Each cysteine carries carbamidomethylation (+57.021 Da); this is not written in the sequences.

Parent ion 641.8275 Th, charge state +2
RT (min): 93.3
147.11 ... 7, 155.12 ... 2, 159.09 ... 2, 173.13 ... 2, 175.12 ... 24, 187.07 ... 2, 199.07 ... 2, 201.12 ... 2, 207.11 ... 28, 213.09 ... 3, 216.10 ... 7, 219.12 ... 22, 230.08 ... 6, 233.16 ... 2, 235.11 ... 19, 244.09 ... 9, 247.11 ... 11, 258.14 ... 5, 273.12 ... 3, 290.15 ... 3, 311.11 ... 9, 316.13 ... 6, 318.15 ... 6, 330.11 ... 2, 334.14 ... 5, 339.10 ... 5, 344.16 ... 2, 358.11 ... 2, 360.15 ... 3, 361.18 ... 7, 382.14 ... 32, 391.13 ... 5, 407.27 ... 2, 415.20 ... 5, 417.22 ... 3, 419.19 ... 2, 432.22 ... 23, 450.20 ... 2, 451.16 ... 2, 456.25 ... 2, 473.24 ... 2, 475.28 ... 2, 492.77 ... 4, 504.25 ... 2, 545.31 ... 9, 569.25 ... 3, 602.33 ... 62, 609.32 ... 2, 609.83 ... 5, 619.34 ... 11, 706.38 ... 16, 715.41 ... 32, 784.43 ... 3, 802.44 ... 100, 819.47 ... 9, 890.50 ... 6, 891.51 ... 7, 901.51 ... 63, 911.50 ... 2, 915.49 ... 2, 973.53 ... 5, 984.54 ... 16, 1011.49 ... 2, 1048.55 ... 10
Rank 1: AYM[Oxidation]VSLGIAADR
Est. probability: 99%
Other possibilities: none close
Chemical formula: C55H91N15O18S; Calculated monoisotopic mass: 1281.6387 Da; Explained intensity: 79%; Bonds covered: 10 of 11; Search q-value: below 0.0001; From protein: Peptidoglycan-associated lipoprotein (pal, A0A1Z3NBG7); Protein's organism: Bdellovibrio bacteriovorus; Neutral mass: 1281.640 Da; Residues the ladder does not order: A1-Y2
Ions assigned: 175.12 -> y1 | 290.15 -> y2 | 361.18 -> y3 | 432.22 -> y4 | 545.31 -> y5 | 602.33 -> y6 | 715.41 -> y7 | 802.44 -> y8 | 901.51 -> y9 | 1048.55 -> y10 | 235.11 -> b2 | 382.14 -> b3 | 273.12 -> y2-NH3 | 344.16 -> y3-NH3 | 415.20 -> y4-NH3 | 784.43 -> y8-H2O | 984.54 -> y10-CH4SO | 318.15 -> b3-CH4SO | 504.25 -> b5-CH4SO | 207.11 -> a2 | 609.83 -> parent-CH4SO++ | 173.13 -> internal SL-CO | 187.07 -> internal AD | 201.12 -> internal SL | 219.12 -> internal M[Oxidation]V-CO | 247.11 -> internal M[Oxidation]V | 258.14 -> internal SLG | 311.11 -> internal YM[Oxidation] | 316.13 -> internal M[Oxidation]VS-H2O | 334.14 -> internal M[Oxidation]VS

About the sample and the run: Sample conditions: organism: Bdellovibrio bacteriovorus; material: cells; extract: whole cell extract; method: Q Exactive, HCD, 120 min gradient. The proteins underwent trypsin digestion. These are HCD spectra.